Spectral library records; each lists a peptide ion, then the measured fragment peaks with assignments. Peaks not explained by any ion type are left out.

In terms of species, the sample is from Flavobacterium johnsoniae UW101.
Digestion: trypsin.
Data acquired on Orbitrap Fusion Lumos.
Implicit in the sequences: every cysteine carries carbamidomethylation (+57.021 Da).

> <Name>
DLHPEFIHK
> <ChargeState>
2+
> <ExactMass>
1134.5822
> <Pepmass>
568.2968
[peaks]
- 110.071 (100) "Imm-H"
- 120.080 (13) "Imm-F"
- 129.102 (14) "y1-H2O"
- 130.086 (8) "y1-NH3"
- 147.112 (18) "y1"
- 201.123 (13) "a2"
- 227.102 (4) "PE internal"
- 235.119 (5) "HP internal"
- 251.150 (12) "LH internal"
- 266.161 (19) "y2-H2O"
- 284.171 (26) "y2"
- 348.166 (23) "b3-H2O"
- 366.177 (54) "b3"
- 374.171 (12) "PEF internal"
- 385.712 (3) "y6^2+"
- 397.254 (4) "y3"
- 445.237 (13) "y7-H2O^2+"
- 454.242 (20) "y7^2+"
- 487.253 (8) "PEFI internal"
- 544.326 (4) "y4"
- 592.268 (3) "b5"
- 624.312 (22) "PEFIH internal"
- 673.368 (5) "y5"
- 711.345 (4) "a6"
- 739.338 (12) "b6"
- 752.406 (10) "y6-H2O"
- 770.418 (74) "y6"
- 824.434 (5) "a7"
- 852.424 (19) "b7"
- 907.480 (4) "y7"
How sure: very high

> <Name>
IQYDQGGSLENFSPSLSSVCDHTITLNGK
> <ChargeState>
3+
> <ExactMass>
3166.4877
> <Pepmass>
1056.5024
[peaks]
- 204.135 (16) "y2"
- 225.123 (31) "b2-NH3"
- 242.150 (100) "b2"
- 244.093 (31) "DQ internal"
- 318.177 (44) "y3"
- 407.155 (28) "QYD internal"
- 431.262 (27) "y4"
- 532.310 (61) "y5"
- 645.398 (25) "y6"
- 864.934 (38) "y16^2+"
- 866.472 (22) "y8-NH3"
- 883.499 (51) "y8"
- 1158.561 (60) "y10"
- 1257.614 (29) "y11"
- 1344.664 (31) "y12"
- 1414.679 (22) "y13-NH3"
- 1431.687 (55) "y13"
- 1544.763 (31) "y14"
- 1631.810 (24) "y15"
- 1815.896 (27) "y17"
How sure: very high

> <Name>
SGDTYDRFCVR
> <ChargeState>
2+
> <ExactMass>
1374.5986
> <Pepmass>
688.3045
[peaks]
- 136.075 (4) "Imm-Y"
- 145.060 (9) "b2"
- 158.092 (5) "y1-NH3"
- 175.118 (34) "y1"
- 189.087 (3) "DT-CO internal"
- 217.081 (3) "DT internal"
- 237.123 (7) "TY-CO internal"
- 257.160 (5) "y2-NH3"
- 260.087 (16) "b3"
- 265.118 (3) "TY internal"
- 274.187 (3) "y2"
- 343.125 (5) "b4-H2O"
- 360.684 (3) "y5-NH3^2+"
- 361.135 (12) "b4"
- 369.197 (67) "y5^2+"
- 417.191 (3) "y3-NH3"
- 426.709 (2) "y6^2+"
- 434.217 (9) "y3"
- 499.730 (2) "y7-NH3^2+"
- 508.242 (4) "y7^2+"
- 549.759 (2) "y8-H2O^2+"
- 550.254 (4) "y8-NH3^2+"
- 558.765 (100) "y8^2+"
- 564.260 (3) "y4-NH3"
- 581.285 (19) "y4"
- 607.768 (4) "y9-NH3^2+"
- 616.278 (4) "y9^2+"
- 639.224 (2) "b6"
- 679.300 (9) "prec-H2O^2+"
- 679.794 (16) "prec-NH3^2+"
- 720.359 (10) "y5-NH3"
- 737.384 (2) "y5"
- 795.325 (7) "b7"
- 835.385 (35) "y6-NH3"
- 942.397 (8) "b8"
- 998.447 (27) "y7-NH3"
- 1074.429 (3) "a9"
- 1099.493 (12) "y8-NH3"
- 1102.421 (11) "b9"
- 1173.494 (19) "a10"
- 1201.488 (12) "b10"
- 1214.516 (5) "y9-NH3"
How sure: very high

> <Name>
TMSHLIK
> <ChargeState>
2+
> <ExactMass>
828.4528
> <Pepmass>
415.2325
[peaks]
- 104.052 (9) "Imm-M"
- 110.071 (13) "Imm-H"
- 129.102 (36) "y1-H2O"
- 130.086 (30) "y1-NH3"
- 147.112 (42) "y1"
- 205.100 (68) "a2"
- 233.094 (9) "b2"
- 255.674 (6) "y4^2+"
- 260.196 (11) "y2"
- 320.171 (7) "SHL-H2O internal"
- 338.129 (7) "MSH-H2O internal"
- 338.182 (100) "SHL internal"
- 356.138 (20) "MSH internal"
- 364.234 (5) "HLI internal"
- 364.709 (5) "y6^2+"
- 373.281 (19) "y3"
- 429.192 (6) "a4"
- 439.175 (7) "b4-H2O"
- 451.266 (26) "SHLI internal"
- 457.185 (12) "b4"
- 469.223 (14) "MSHL internal"
- 510.339 (8) "y4"
- 542.273 (8) "a5"
- 552.260 (6) "b5-H2O"
- 570.271 (11) "b5"
- 597.372 (68) "y5"
- 728.411 (16) "y6"
How sure: very high